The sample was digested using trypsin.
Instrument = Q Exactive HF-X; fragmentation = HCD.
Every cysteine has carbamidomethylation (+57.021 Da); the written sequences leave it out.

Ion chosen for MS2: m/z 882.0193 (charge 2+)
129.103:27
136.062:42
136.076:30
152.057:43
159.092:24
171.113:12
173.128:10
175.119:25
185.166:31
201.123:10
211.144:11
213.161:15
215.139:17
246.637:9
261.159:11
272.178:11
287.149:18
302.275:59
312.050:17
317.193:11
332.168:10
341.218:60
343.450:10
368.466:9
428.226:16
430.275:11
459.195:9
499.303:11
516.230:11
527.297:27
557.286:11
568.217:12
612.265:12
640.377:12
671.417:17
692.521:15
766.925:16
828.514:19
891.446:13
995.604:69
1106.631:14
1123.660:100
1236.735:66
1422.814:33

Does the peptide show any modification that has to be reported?
Modifications to report: none.

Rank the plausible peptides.
LVQWLQNPIAAVLAAR (near certain)

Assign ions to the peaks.
159.09 imm(W), 171.11 internal AV, 175.12 y1, 185.17 a2, 211.14 internal PI, 213.16 b2, 317.19 y3, 341.22 b3, 428.23 internal QWL, 430.28 y4, 499.30 a4, 527.30 b4, 640.38 b5, 671.42 y7, 995.60 y10, 1106.63 y11-17, 1123.66 y11, 1236.74 y12, 1422.81 y13

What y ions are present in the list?
y1, y3, y4, y7, y10, y11, y12 and y13.

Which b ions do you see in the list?
b2, b3, b4 and b5.

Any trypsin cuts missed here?
No.